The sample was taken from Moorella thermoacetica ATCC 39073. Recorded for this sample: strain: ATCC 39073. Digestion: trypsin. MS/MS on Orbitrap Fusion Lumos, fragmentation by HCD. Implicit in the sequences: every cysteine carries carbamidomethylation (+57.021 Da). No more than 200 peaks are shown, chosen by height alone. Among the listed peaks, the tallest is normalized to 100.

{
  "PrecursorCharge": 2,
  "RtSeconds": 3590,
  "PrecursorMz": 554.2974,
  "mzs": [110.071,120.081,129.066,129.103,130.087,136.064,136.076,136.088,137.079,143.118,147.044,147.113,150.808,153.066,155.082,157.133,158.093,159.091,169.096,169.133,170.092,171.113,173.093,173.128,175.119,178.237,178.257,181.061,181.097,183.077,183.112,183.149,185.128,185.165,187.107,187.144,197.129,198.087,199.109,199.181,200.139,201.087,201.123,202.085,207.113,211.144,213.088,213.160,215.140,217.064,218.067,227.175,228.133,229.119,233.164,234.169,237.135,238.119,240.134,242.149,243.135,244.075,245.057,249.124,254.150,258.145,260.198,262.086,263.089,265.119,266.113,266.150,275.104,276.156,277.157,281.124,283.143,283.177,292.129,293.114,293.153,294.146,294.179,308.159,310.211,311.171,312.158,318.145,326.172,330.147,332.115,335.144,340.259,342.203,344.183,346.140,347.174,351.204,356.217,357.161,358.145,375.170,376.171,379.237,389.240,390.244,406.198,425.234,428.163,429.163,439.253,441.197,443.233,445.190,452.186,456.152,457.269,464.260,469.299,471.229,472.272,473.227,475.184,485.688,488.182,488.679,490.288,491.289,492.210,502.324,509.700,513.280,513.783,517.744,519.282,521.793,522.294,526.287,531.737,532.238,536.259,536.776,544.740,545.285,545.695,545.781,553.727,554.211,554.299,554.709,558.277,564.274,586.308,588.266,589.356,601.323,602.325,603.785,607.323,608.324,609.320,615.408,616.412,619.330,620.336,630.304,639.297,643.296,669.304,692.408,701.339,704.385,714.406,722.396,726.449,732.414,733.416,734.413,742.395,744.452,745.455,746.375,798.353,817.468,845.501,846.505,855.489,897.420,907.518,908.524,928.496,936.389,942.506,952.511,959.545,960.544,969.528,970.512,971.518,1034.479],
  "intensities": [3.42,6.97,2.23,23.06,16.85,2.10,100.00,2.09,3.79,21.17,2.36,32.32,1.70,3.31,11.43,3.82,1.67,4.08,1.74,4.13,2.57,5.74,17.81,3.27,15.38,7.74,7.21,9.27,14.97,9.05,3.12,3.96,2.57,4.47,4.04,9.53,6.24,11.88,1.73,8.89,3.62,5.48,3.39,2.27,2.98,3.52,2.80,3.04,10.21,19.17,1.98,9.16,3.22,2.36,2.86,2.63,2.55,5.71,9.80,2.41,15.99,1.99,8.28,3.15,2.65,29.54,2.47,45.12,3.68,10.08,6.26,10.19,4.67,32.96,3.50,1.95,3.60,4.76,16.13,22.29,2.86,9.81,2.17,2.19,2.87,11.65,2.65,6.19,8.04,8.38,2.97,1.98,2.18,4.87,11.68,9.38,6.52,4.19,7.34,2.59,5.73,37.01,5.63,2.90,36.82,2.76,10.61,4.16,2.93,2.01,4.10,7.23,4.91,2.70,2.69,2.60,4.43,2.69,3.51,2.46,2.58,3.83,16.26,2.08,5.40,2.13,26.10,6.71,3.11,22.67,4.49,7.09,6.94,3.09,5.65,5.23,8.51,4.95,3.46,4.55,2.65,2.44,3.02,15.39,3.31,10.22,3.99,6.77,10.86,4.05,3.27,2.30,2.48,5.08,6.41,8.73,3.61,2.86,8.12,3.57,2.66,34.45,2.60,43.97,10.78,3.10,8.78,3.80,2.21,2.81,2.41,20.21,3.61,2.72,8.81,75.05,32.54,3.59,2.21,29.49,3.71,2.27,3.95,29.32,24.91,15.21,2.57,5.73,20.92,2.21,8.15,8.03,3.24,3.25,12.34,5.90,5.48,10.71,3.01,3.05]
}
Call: EAYELIIEK (90%)
PTMs: none | Share of listed intensity explained: 29% | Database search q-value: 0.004 | Measured neutral mass: 1106.580 Da | Order not shown by the fragments: E1-A2
Annotation: y1-H2O+ 129.103 | y1-NH3+ 130.087 | imm Y 136.076 | imm Y 13C 137.079 | y1+ 147.113 | a2+ 173.093 | b2-H2O+ 183.077 | b2+ 201.087 | y2-H2O+ 258.145 | y2+ 276.156 | y2+ 13C 277.157 | int LII 340.259 | b3-H2O+ 346.140 | int ELI 356.217 | y3+ 389.240 | y3+ 13C 390.244 | int YEL 406.198 | int ELII 469.299 | b4-H2O+ 475.184 | y4+ 502.324 | int YELI 519.282 | precursor++ 554.299 | b5-H2O+ 588.266 | y5+ 615.408 | y5+ 13C 616.412 | y6+ 744.452 | y6+ 13C 745.455 | y7+ 907.518 | y7+ 13C 908.524
Likely also present: M[Oxidation]NIIETLEK [z=2] - b2+ 262.086 | b3+ 375.170 | y4+ 490.288 | y5+ 619.330 | y6+ 732.414 | y7+ 845.501 | y8+ 959.545